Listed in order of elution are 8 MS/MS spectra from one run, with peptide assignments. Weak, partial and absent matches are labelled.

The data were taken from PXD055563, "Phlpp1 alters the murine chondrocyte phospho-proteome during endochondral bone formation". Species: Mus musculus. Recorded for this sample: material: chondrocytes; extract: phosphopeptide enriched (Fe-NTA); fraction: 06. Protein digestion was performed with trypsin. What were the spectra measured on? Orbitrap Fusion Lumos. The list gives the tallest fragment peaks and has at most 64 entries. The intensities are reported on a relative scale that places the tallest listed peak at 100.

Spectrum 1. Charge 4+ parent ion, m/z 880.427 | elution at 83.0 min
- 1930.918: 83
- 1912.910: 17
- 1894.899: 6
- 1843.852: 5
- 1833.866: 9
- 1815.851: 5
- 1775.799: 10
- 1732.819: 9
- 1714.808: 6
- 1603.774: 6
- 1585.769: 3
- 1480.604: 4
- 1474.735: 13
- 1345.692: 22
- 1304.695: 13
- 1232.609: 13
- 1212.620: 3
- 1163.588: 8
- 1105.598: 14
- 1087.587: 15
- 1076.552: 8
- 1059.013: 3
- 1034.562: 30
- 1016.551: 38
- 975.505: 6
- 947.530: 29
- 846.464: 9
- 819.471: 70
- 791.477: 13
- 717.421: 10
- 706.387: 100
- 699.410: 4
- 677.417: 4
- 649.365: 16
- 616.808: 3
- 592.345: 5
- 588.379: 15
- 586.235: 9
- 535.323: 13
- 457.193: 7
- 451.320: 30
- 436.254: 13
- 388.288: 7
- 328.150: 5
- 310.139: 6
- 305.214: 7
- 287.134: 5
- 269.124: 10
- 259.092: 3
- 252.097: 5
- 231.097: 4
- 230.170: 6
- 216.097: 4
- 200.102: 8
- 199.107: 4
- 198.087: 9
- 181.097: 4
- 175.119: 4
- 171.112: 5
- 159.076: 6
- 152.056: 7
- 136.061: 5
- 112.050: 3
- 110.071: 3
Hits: {"(tmtpro)-MVGGGLQSAQASVPTEEELS(ph)STEEEHK(tmtpro)": "high"}
Ions assigned: immonium H = 110.071, internal SA = 159.076, internal GL = 171.112, internal PT-H2O = 181.097, internal QS-H2O = 198.087, internal PT = 199.107, internal AQ = 200.102, internal QS = 216.097, internal TE = 231.097, internal EE = 259.092, internal QSA-H2O = 269.124, internal QSA = 287.134, whole tag = 305.214, internal PTE-H2O = 310.139, internal PTE = 328.150, b1 = 436.254, y1 = 451.320, internal PTEE = 457.193, b2 = 535.323, internal PTEEE = 586.235, y2 = 588.379, b3 = 592.345, y8-H3PO4(2+) = 616.808, b4 = 649.365, y3-H2O = 699.410, b5 = 706.387, y3 = 717.421, a6 = 791.477, b6 = 819.471, y4 = 846.464, b7 = 947.530, y5 = 975.505, b8-H2O = 1016.551, b8 = 1034.562, y16-H3PO4(2+) = 1059.013, y6 = 1076.552, b9-H2O = 1087.587, b9 = 1105.598, y7 = 1163.588, y8-H3PO4 = 1232.609, b11 = 1304.695, y9-H3PO4 = 1345.692, y10-H3PO4 = 1474.735, y11-H3PO4 = 1603.774, y12-H3PO4 = 1732.819, y13-H3PO4 = 1833.866, y14-H3PO4 = 1930.918

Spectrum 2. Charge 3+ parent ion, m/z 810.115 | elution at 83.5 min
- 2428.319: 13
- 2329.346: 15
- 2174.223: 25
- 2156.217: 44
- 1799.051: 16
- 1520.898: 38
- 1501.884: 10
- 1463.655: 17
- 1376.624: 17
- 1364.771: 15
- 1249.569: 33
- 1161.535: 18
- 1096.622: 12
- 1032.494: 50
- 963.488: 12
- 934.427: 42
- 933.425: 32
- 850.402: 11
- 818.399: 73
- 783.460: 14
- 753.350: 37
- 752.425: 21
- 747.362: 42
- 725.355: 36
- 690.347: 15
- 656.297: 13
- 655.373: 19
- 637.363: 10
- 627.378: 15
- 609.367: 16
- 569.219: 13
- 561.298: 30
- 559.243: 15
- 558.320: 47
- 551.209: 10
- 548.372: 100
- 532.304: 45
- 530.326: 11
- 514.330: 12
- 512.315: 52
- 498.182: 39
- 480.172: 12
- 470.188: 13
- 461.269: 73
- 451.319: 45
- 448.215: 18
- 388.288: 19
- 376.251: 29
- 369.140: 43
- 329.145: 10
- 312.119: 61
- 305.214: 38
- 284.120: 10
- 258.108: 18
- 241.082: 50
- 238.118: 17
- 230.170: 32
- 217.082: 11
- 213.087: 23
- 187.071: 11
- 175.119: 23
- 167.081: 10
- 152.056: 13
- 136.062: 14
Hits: {"(tmtpro)-ASS(ph)PSLFSTEGK(tmtpro)PK(tmtpro)": "moderate", "(tmtpro)-AS(ph)SPSLFSTEGK(tmtpro)PK(tmtpro)": "very low"}
Too few site-determining ions to place the modification firmly.
Ions assigned (first sequence): whole tag = 305.214, b1 = 376.251, y1 = 451.319, b3-H3PO4 = 532.304, y2 = 548.372, y8 = 1501.884, y11 = 1799.051, precursor = 2428.319

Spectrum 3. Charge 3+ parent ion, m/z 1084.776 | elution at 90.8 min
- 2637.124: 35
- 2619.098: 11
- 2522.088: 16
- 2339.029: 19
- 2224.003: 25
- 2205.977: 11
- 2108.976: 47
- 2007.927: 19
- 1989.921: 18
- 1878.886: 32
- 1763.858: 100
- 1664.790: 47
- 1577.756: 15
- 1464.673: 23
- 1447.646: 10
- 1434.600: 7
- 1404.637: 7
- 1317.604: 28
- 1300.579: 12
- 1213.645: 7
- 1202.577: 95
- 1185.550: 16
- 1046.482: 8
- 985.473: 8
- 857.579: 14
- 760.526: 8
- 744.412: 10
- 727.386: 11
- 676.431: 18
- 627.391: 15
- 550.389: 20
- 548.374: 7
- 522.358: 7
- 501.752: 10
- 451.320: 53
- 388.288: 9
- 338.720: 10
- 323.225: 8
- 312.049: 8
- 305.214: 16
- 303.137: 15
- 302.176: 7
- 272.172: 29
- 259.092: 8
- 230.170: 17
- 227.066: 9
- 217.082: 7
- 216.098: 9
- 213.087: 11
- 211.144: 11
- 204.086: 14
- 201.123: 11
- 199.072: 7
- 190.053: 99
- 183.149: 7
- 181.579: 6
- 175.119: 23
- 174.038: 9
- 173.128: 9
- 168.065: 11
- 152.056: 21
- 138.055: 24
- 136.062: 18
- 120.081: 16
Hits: {"(ac)-M(ox)LSQDS(ph)NDDTEDVSLFDAEEETTNRPR": "low", "(ac)-M(ox)LS(ph)QDSNDDTEDVSLFDAEEETTNRPR": "low"}
Too few site-determining ions to place the modification firmly.
Ions assigned (first sequence): immonium F = 120.081, internal LS-CO = 173.128, y1 = 175.119, b1 = 190.053, internal DT-H2O = 199.072, internal LS = 201.123, internal SQ = 216.098, internal DT = 217.082, internal EE = 259.092, y2 = 272.172, b2 = 303.137, y8(2+) = 501.752, y6-NH3 = 727.386, y6 = 744.412, y8-NH3 = 985.473, y18-NH3(2+) = 1046.482, y10-NH3 = 1185.550, y10 = 1202.577, y11-NH3 = 1300.579, y11 = 1317.604, y12-NH3 = 1447.646, y12 = 1464.673, y13 = 1577.756, y14 = 1664.790, y15 = 1763.858, y16 = 1878.886, y17-H2O = 1989.921, y17 = 2007.927, y18 = 2108.976, y19-H2O = 2205.977, y19 = 2224.003, y20 = 2339.029, y22-H3PO4 = 2522.088, y23-H3PO4 = 2637.124

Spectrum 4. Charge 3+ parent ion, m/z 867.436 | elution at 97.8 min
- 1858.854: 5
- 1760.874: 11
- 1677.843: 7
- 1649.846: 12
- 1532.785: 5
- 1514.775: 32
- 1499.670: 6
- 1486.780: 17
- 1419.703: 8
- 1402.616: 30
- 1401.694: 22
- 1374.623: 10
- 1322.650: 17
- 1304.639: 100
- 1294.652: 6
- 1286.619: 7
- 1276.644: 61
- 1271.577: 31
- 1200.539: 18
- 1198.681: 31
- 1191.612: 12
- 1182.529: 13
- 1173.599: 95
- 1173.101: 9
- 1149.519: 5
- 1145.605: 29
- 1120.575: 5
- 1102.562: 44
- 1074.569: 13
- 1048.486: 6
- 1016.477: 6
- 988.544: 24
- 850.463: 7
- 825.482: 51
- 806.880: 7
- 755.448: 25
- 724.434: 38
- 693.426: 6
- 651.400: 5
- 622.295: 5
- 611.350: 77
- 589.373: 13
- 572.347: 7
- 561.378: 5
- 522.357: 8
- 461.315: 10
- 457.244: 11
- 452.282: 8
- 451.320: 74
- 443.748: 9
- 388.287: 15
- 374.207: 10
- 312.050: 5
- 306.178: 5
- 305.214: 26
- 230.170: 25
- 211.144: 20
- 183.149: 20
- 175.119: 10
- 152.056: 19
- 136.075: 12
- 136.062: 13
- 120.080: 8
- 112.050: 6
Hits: {"(tmtpro)-RQPS(ph)MSEAMPLYTLC(cam)K(tmtpro)": "very high"}
Ions assigned: immonium Y = 136.075, internal PL-CO = 183.149, internal PL = 211.144, whole tag = 305.214, y2(2+) = 306.178, internal PLY = 374.207, b5-H3PO4(2+) = 443.748, y1 = 451.320, b1 = 461.315, a2 = 561.378, b2-NH3 = 572.347, b2 = 589.373, y2 = 611.350, y3 = 724.434, b4-H3PO4 = 755.448, b11(2+) = 806.880, y4 = 825.482, y5 = 988.544, b7-H3PO4 = 1102.562, b8-H3PO4 = 1173.599, b7-H2O = 1182.529, y7 = 1198.681, b7 = 1200.539, b8 = 1271.577, b9-H3PO4 = 1304.639, a9 = 1374.623, b10-H3PO4 = 1401.694, b9 = 1402.616, b10 = 1499.670, b11-H3PO4 = 1514.775, b12-H3PO4 = 1677.843, b13-H2O = 1858.854

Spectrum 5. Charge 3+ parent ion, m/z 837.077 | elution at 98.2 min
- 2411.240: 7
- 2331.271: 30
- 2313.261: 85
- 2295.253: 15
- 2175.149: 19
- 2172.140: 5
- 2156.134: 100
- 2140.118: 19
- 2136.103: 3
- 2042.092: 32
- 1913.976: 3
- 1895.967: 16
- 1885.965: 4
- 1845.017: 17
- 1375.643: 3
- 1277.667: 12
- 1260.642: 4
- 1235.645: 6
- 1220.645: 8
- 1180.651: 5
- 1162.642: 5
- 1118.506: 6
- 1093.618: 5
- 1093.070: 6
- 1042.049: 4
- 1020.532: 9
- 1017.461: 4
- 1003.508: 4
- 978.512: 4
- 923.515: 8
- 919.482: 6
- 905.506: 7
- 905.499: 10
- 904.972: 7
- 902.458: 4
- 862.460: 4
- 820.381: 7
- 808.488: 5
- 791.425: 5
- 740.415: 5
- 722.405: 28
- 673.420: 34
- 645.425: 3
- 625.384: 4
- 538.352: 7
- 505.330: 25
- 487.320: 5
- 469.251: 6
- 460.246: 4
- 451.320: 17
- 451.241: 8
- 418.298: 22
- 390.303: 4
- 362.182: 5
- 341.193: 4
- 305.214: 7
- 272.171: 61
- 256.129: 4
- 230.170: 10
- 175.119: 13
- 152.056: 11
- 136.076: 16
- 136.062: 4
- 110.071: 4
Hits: {"(tmtpro)-LSPAYSLGSLTGAS(ph)PRQS(ph)PR": "very high"}
Ions assigned: immonium Y = 136.076, y1 = 175.119, internal SPA = 256.129, y2 = 272.171, whole tag = 305.214, y3-H3PO4 = 341.193, a1 = 390.303, b1 = 418.298, y4-H3PO4 = 469.251, b2-H2O = 487.320, b2 = 505.330, a4 = 645.425, b4 = 673.420, y6-H3PO4 = 722.405, y6 = 820.381, b6-H2O = 905.506, b6 = 923.515, y9-H3PO4 = 1017.461, b8 = 1093.618, y10-H3PO4 = 1118.506, b9-H2O = 1162.642, b9 = 1180.651, y13-H3PO4 = 1375.643, b16-H3PO4 = 1845.017

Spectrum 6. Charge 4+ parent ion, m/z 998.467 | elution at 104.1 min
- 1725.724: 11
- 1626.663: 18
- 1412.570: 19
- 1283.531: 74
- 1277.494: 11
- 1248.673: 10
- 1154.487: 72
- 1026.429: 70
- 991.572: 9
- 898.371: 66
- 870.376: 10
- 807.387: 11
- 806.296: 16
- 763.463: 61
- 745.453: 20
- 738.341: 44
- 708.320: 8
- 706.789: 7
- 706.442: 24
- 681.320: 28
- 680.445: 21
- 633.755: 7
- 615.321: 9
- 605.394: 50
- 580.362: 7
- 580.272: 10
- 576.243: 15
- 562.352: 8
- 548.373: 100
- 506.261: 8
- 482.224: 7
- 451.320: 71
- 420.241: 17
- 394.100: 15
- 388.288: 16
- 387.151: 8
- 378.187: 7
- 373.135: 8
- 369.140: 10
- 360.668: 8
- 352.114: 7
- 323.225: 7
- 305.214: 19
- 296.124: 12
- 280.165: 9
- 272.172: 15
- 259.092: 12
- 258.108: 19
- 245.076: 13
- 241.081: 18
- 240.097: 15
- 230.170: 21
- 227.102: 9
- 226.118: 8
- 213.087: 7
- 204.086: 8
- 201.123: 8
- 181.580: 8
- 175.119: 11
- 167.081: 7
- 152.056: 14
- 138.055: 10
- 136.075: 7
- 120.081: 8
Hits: {"(tmtpro)-DC(cam)TGC(cam)QQEEVDVLPES(ph)PLSDVGAEDIGTGPK(tmtpro)": "moderate", "(tmtpro)-DC(cam)TGC(cam)QQEEVDVLPESPLS(ph)DVGAEDIGTGPK(tmtpro)": "very low"}
Too few site-determining ions to place the modification firmly.
Ions assigned (first sequence): internal LS = 201.123, internal PE = 227.102, internal QE-H2O = 240.097, internal EE-H2O = 241.081, internal ED = 245.076, internal QE = 258.108, internal EE = 259.092, whole tag = 305.214, internal QEE-H2O = 369.140, internal GAED = 373.135, internal QEE = 387.151, internal PES(ph) = 394.100, b1 = 420.241, y1 = 451.320, y2 = 548.373, b2 = 580.272, y3 = 605.394, b3 = 681.320, y4 = 706.442, b4 = 738.341, y5-H2O = 745.453, y5 = 763.463, a5 = 870.376, b5 = 898.371, y7 = 991.572, b6 = 1026.429, b7 = 1154.487, y10 = 1248.673, b8 = 1283.531, b9 = 1412.570, b11 = 1626.663, b12 = 1725.724

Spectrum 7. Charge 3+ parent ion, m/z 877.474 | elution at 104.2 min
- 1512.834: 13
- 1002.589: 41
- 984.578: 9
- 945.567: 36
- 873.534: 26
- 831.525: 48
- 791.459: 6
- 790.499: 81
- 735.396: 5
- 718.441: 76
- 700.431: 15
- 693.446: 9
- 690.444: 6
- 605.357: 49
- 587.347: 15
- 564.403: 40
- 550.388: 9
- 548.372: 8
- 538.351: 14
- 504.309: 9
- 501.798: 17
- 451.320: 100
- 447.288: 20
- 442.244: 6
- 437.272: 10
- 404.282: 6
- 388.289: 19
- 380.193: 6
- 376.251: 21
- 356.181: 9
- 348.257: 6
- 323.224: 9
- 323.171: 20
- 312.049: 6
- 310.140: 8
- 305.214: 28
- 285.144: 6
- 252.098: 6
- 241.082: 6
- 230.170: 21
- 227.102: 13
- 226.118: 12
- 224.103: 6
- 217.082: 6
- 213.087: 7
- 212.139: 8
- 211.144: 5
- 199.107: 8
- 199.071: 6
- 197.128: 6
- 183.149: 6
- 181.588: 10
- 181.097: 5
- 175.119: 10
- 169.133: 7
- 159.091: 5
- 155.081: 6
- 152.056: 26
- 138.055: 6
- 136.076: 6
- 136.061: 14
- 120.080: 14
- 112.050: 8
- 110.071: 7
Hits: {"(tmtpro)-AAGTLLNGPPQFSTT(ph)PEIK(tmtpro)": "high"}
Ions assigned: immonium F = 120.080, internal GP = 155.081, internal PE-CO = 199.107, internal PQ = 226.118, internal PE = 227.102, whole tag = 305.214, internal PPQ = 323.171, a1 = 348.257, b1 = 376.251, internal GPPQ = 380.193, y5-H3PO4(2+) = 437.272, b2 = 447.288, y1 = 451.320, b3 = 504.309, y2 = 564.403, b4-H2O = 587.347, b4 = 605.357, a5 = 690.444, y3 = 693.446, b5-H2O = 700.431, b5 = 718.441, y4 = 790.499, b6 = 831.525, y5-H3PO4 = 873.534, b7 = 945.567, b8-H2O = 984.578, b8 = 1002.589

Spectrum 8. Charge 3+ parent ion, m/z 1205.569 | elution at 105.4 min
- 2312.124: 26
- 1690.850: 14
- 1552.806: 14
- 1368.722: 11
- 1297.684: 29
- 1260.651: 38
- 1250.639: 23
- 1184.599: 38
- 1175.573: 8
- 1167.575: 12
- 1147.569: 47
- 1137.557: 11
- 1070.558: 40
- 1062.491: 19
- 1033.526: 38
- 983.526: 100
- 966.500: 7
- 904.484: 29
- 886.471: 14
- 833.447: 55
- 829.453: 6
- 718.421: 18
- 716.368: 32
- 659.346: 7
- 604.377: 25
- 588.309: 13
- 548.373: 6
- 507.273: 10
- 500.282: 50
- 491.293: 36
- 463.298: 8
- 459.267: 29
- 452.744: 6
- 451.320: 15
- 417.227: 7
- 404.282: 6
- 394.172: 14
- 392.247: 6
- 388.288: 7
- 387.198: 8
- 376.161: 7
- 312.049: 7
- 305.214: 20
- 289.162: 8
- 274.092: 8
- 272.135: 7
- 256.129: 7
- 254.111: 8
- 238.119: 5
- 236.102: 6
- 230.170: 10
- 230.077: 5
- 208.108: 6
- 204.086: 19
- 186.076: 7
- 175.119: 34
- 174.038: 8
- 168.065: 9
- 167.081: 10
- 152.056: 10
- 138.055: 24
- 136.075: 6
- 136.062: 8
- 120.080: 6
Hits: {"(tmtpro)-WLNDAENLSSDSTASS(ph)PSALNSPGLGAEGLNR": "low", "(tmtpro)-WLNDAENLSSDS(ph)TASSPSALNSPGLGAEGLNR": "very low", "(tmtpro)-WLNDAENLSS(ph)DSTASSPSALNSPGLGAEGLNR": "very low", "(tmtpro)-WLNDAENLSSDSTAS(ph)SPSALNSPGLGAEGLNR": "very low"}
Too few site-determining ions to place the modification firmly.
Ions assigned (first sequence): y1 = 175.119, internal ND = 230.077, internal PSA-H2O = 238.119, internal PSA = 256.129, y2-NH3 = 272.135, y2 = 289.162, whole tag = 305.214, y4 = 459.267, a1 = 463.298, b1 = 491.293, y5 = 588.309, b2 = 604.377, y6 = 659.346, y7 = 716.368, b3 = 718.421, y8 = 829.453, b4 = 833.447, y9 = 886.471, b5 = 904.484, y10-NH3 = 966.500, y10 = 983.526, b6 = 1033.526, y11 = 1070.558, b7 = 1147.569, y12-NH3 = 1167.575, y12 = 1184.599, b8 = 1260.651, y13 = 1297.684, y14 = 1368.722, y16 = 1552.806